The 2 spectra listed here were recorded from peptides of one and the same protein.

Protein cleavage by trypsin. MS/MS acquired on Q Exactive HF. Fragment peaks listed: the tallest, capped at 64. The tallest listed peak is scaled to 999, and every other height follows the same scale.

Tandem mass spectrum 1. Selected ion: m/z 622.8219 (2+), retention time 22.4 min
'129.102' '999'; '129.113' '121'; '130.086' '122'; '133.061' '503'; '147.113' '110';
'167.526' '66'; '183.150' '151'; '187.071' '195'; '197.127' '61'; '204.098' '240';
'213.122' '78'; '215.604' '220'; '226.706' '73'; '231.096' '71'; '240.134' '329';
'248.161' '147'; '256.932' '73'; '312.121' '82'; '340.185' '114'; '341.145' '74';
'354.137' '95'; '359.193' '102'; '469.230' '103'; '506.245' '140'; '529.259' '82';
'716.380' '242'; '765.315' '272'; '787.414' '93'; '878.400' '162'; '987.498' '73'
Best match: KEEAAPIEETK
Reliability: 0.99
Competing matches: nothing close
Assignments:
'129.102' '999' [y1-H2O]; '129.113' '121' [unassigned]; '130.086' '122' [y1-NH3]; '133.061' '503' [unassigned]; '147.113' '110' [y1];
'167.526' '66' [unassigned]; '183.150' '151' [unassigned]; '187.071' '195' [unassigned]; '197.127' '61' [unassigned]; '204.098' '240' [unassigned];
'213.122' '78' [unassigned]; '215.604' '220' [unassigned]; '226.706' '73' [unassigned]; '231.096' '71' [unassigned]; '240.134' '329' [b2-H2O];
'248.161' '147' [y2]; '256.932' '73' [unassigned]; '312.121' '82' [unassigned]; '340.185' '114' [internal PIE]; '341.145' '74' [unassigned];
'354.137' '95' [unassigned]; '359.193' '102' [a3]; '469.230' '103' [internal PIEE]; '506.245' '140' [y4]; '529.259' '82' [b5];
'716.380' '242' [y6]; '765.315' '272' [unassigned]; '787.414' '93' [y7]; '878.400' '162' [unassigned]; '987.498' '73' [y9]

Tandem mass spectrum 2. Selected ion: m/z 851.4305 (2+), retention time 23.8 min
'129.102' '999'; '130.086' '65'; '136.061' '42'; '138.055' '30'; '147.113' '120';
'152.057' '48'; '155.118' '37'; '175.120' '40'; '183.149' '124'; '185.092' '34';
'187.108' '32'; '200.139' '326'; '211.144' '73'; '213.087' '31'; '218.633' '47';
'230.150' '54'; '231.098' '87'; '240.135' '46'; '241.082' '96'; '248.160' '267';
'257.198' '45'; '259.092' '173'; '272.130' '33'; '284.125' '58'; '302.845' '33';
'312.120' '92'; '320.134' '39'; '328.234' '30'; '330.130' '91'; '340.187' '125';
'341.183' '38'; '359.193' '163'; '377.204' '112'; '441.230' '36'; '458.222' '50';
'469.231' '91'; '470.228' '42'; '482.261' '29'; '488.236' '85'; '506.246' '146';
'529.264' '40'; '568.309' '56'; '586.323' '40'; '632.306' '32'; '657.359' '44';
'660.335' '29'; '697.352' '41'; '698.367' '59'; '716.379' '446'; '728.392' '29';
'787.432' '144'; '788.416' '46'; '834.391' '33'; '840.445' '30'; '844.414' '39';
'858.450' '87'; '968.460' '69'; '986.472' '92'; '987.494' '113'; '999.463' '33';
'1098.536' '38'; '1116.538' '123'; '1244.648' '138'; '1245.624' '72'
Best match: EEAKKEEAAPIEETK
Reliability: 0.99
Competing matches: nothing close
Assignments:
'129.102' '999' [y1-H2O]; '130.086' '65' [y1-NH3]; '136.061' '42' [unassigned]; '138.055' '30' [unassigned]; '147.113' '120' [y1];
'152.057' '48' [unassigned]; '155.118' '37' [unassigned]; '175.120' '40' [unassigned]; '183.149' '124' [internal PI-CO]; '185.092' '34' [unassigned];
'187.108' '32' [unassigned]; '200.139' '326' [internal AK]; '211.144' '73' [internal PI]; '213.087' '31' [unassigned]; '218.633' '47' [unassigned];
'230.150' '54' [y2-H2O]; '231.098' '87' [a2]; '240.135' '46' [internal AAP]; '241.082' '96' [b2-H2O]; '248.160' '267' [y2];
'257.198' '45' [internal KK]; '259.092' '173' [b2]; '272.130' '33' [unassigned]; '284.125' '58' [unassigned]; '302.845' '33' [unassigned];
'312.120' '92' [b3-H2O]; '320.134' '39' [unassigned]; '328.234' '30' [internal AKK]; '330.130' '91' [b3]; '340.187' '125' [internal PIE];
'341.183' '38' [unassigned]; '359.193' '163' [y3-H2O]; '377.204' '112' [y3]; '441.230' '36' [unassigned]; '458.222' '50' [b4];
'469.231' '91' [internal PIEE]; '470.228' '42' [unassigned]; '482.261' '29' [unassigned]; '488.236' '85' [y4-H2O]; '506.246' '146' [y4];
'529.264' '40' [unassigned]; '568.309' '56' [b5-H2O]; '586.323' '40' [b5]; '632.306' '32' [unassigned]; '657.359' '44' [unassigned];
'660.335' '29' [unassigned]; '697.352' '41' [b6-H2O]; '698.367' '59' [y6-H2O]; '716.379' '446' [y6]; '728.392' '29' [unassigned];
'787.432' '144' [y7]; '788.416' '46' [unassigned]; '834.391' '33' [unassigned]; '840.445' '30' [y8-H2O]; '844.414' '39' [b7];
'858.450' '87' [y8]; '968.460' '69' [b9-H2O]; '986.472' '92' [b9]; '987.494' '113' [y9]; '999.463' '33' [unassigned];
'1098.536' '38' [y10-H2O]; '1116.538' '123' [y10]; '1244.648' '138' [y11]; '1245.624' '72' [unassigned]

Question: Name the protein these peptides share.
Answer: PH domain-containing protein (ALT_5690, A0AAN4PKD5, Aspergillus lentulus).

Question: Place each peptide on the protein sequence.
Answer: EEAKKEEAAPIEETK (241-255), KEEAAPIEETK (245-255).

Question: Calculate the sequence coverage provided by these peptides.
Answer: The peptides cover 15 of the 540 residues, i.e. 3%.